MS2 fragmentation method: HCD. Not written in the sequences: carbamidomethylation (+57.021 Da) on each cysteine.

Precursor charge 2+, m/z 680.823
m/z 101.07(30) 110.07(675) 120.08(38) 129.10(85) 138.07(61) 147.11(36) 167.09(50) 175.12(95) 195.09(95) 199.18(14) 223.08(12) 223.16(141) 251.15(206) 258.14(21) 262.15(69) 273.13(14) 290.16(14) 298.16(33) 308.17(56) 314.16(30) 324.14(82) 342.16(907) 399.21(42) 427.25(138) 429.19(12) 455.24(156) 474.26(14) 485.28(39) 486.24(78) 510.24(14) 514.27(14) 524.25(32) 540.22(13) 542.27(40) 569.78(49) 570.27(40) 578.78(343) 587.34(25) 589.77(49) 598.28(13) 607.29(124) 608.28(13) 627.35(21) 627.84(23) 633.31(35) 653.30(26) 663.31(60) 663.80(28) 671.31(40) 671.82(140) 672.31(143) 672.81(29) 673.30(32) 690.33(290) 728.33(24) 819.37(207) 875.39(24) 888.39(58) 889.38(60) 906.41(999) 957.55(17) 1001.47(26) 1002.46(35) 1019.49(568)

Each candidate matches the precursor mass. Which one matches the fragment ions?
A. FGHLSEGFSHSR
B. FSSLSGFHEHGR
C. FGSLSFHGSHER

(A)
How many b and y ions match? 16 for A, 2 for B and 3 for C.

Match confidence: confident, 99%
Fragment annotation:
y1 175.12
y2 262.15
y3 399.21
y4 486.24
y5 633.31
y6 690.33
y7 819.37
y8 906.41
y9 1019.49
y9(2+) 510.24
y10(2+) 578.78
y11(2+) 607.29
b3 342.16
b4 455.24
b5 542.27
b7 728.33
y6-NH3 673.30
y8-H2O 888.39
y8-NH3 889.38
y9-NH3 1002.46
y10-H2O(2+) 569.78
y10-NH3(2+) 570.27
y11-H2O(2+) 598.28
b3-H2O 324.14
b6-H2O 653.30
a3 314.16
a4 427.25
a5 514.27
precursor-H2O(2+) 671.82
precursor-NH3(2+) 672.31
internal GH-CO 167.09
internal GH 195.09
internal HL-CO 223.16
internal HL 251.15
internal GHL 308.17
internal GFSH 429.19
H immonium 110.07
F immonium 120.08